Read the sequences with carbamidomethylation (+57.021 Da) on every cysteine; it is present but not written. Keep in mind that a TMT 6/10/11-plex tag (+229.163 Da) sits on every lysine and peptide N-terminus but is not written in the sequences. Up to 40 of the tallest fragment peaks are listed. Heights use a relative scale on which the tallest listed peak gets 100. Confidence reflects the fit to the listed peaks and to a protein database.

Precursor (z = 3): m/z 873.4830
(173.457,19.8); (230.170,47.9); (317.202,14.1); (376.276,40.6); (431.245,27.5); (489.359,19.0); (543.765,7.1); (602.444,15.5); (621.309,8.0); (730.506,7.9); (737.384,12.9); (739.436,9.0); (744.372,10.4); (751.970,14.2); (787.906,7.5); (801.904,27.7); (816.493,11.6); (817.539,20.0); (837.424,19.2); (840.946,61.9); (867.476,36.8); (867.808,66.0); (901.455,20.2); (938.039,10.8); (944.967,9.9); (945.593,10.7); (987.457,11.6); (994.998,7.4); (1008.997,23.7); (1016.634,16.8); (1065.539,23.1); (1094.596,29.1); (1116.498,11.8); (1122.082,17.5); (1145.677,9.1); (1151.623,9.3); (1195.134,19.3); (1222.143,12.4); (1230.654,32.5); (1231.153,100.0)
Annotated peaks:
tag ion	230.17
b1	317.20
y1	376.28
b2	431.25
y2	489.36
y3	602.44
y4	730.51
b9++	737.38
b5	744.37
y9++	751.97
b10++	801.90
y10++	816.49
y5	817.54
b11++	837.42
prec-H2O+++	867.48
prec-NH3+++	867.81
b12++	901.46
y12++	938.04
b13++	944.97
y6	945.59
b7	987.46
b14++	1009.00
y7	1016.63
b15++	1065.54
y15++	1094.60
b8	1116.50
b16++	1122.08
y8	1145.68
y16++	1151.62
Peptide: SNPSENEEKEAQSQLIK
P(correct): 0.99
Calculated monoisotopic mass: 2617.4168 Da | Error: +4.0 ppm | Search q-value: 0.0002 | Protein match: DnaJ homolog subfamily C member 3 (DNAJC3, Q13217) | Location: 134-150 | Observed mass: 2617.427 Da | Order taken from the database: P3-E5, N6-E7

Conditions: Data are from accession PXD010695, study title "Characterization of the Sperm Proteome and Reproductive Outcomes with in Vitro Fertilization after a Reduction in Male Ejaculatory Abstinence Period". This one is from Homo sapiens. Conditions of this sample: material: sperm from semen; clinical group: normal. Cleaved with trypsin. MS/MS on Orbitrap Fusion, fragmentation by HCD.